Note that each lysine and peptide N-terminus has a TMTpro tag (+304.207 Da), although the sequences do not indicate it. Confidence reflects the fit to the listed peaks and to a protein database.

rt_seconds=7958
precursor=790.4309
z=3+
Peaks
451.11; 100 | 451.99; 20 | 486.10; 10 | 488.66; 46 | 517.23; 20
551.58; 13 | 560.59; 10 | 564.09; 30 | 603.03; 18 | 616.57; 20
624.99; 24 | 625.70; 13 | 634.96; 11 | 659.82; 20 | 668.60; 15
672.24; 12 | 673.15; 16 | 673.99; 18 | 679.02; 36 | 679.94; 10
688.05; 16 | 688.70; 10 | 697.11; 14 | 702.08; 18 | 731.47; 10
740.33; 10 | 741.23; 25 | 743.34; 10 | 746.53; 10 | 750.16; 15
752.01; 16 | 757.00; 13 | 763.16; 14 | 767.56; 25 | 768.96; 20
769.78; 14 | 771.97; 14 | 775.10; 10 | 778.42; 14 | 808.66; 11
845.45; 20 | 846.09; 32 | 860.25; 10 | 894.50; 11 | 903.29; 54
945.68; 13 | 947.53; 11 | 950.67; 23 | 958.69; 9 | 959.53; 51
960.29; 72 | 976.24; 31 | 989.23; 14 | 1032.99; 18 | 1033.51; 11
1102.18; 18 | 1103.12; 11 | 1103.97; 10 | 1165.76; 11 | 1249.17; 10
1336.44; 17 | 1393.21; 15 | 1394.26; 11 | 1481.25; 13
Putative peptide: GIQVGTEIM[+15.9949]SGPEADIK, 0.99
Precursor error: -4.1 ppm; Intensity explained: 52%; Bond coverage: 11 of 16; Neutral mass: 2368.271 Da; Residues the ladder does not order: G1-Q3, G5-T6, I8-M9, P12-E13
Peak labels:
y1	451.11
b16++	960.29
b15++	903.29
y6++	488.66
y3	679.02
b14++	846.09
y6	976.24
y2	564.09
b5-H2O	741.23
b9++ or y9-H2O++	624.99
y7++	517.23
y1 isotope	451.99
b3	603.03
b4	702.08
b10	1336.44
y4	750.16
b10++	668.60
b11++	697.11
b7	989.23
b8++ or y8-H2O++	551.58
y3 isotope	679.94
b6	860.25
y8++	560.59

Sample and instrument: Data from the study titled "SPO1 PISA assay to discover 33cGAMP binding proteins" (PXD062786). The sample derives from Bacillus phage SPO1. Experimental condition: material: phage-infected cell lysate; extract: soluble protein after heat treatment (PISA); multiplexed conditions: buffer control, 3′3′-cGAMP 200 µM, 3′3′-cGG 200 µM; heat gradient 48–58 °C. Protease used: trypsin. Mass spectrometer: Orbitrap Eclipse. Fragmentation method: CID. Expect fragment mass errors of up to 0.5 m/z.